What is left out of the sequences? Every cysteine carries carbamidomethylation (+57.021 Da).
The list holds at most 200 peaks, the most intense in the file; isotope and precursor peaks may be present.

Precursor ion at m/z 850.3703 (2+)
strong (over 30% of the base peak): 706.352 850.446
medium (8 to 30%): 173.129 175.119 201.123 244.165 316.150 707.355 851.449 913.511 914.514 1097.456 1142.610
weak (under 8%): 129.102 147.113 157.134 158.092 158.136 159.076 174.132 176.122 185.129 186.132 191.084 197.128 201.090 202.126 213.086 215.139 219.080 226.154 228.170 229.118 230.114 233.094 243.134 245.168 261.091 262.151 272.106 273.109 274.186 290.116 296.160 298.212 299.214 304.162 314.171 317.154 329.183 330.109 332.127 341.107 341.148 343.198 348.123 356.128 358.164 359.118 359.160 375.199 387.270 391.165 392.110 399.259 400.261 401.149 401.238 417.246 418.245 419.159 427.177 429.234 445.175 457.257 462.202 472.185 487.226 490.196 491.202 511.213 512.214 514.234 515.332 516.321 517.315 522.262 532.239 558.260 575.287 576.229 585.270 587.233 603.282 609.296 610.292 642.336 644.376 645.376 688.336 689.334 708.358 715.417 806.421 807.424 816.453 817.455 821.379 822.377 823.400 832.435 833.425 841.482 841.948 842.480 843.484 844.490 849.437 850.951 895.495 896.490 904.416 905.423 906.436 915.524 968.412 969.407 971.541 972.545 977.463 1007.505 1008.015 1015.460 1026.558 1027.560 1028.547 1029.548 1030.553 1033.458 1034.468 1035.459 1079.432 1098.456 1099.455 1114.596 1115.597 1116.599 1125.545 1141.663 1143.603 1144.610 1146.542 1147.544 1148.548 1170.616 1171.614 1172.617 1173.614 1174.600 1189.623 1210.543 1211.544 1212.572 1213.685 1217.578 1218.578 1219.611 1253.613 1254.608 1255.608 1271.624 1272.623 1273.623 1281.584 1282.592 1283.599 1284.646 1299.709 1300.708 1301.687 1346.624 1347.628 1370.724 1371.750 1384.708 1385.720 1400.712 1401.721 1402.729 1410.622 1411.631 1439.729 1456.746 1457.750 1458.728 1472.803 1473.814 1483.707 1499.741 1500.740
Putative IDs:
1. ASMEALEM(ox)DPSFAER (99%)
Modifications: oxidation on M8 | Theoretical neutral mass: 1698.7229 Da | Explained intensity: 30% | Backbone bonds with an ion: 13 of 14 | Taxon: Frankia alni | Observed mass: 1698.726 Da | Order not fixed by the main ion series: A1-S2
Peak labels: 158.092 [y1-NH3+] | 159.076 [b2+] | 175.119 [y1+] | 176.122 [y1+ iso1] | 272.106 [b3-H2O+] | 273.109 [b3-H2O+ iso1] | 290.116 [b3+] | 296.160 [EAL-H2O internal] | 304.162 [y2+] | 314.171 [EAL internal] | 330.109 [SME-H2O internal] | 332.127 [MEA internal] | 348.123 [SME internal] | 375.199 [y3+] | 391.165 [a4+] | 392.110 [EM(ox)D internal] | 401.149 [b4-H2O+] | 419.159 [b4+] | 462.202 [a5+] | 472.185 [b5-H2O+] | 490.196 [b5+] | 491.202 [b5+ iso1] | 522.262 [y4+] | 532.239 [PSFAE internal] | 575.287 [a6+] | 585.270 [b6-H2O+] | 603.282 [b6+] | 609.296 [y5+] | 688.336 [y6-H2O+] | 689.334 [y6-H2O+ iso1] | 706.352 [y6+] | 707.355 [y6+ iso1] | 708.358 [y6+ iso2] | 821.379 [y7+] | 822.377 [y7+ iso1] | 904.416 [y8-CH4SO+] | 905.423 [y8-CH4SO+ iso1] | 968.412 [y8+] | 969.407 [y8+ iso1] | 1033.458 [y9-CH4SO+] | 1034.468 [y9-CH4SO+ iso1] | 1097.456 [y9+] | 1098.456 [y9+ iso1] | 1099.455 [y9+ iso2] | 1146.542 [y10-CH4SO+] | 1147.544 [y10-CH4SO+ iso1] | 1148.548 [y10-CH4SO+ iso2] | 1210.543 [y10+] | 1211.544 [y10+ iso1] | 1217.578 [y11-CH4SO+] | 1218.578 [y11-CH4SO+ iso1] | 1281.584 [y11+] | 1282.592 [y11+ iso1] | 1283.599 [y11+ iso2] | 1346.624 [y12-CH4SO+] | 1347.628 [y12-CH4SO+ iso1] | 1410.622 [y12+] | 1411.631 [y12+ iso1]
Probably mixed in: AIITQGSGGAPVEVIER [z=2] - 185.129 [b2+] | 298.212 [b3+] | 399.259 [b4+] | 417.246 [y3+] | 841.482 [y7+] | 1026.558 [y10+] | 1170.616 [y12+]

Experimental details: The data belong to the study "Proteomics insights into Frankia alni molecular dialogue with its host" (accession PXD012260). In terms of species, the sample is from Frankia alni ACN14a. Sample details: strain: ACN14a. Digestion protease: trypsin. Acquisition was done on Q Exactive.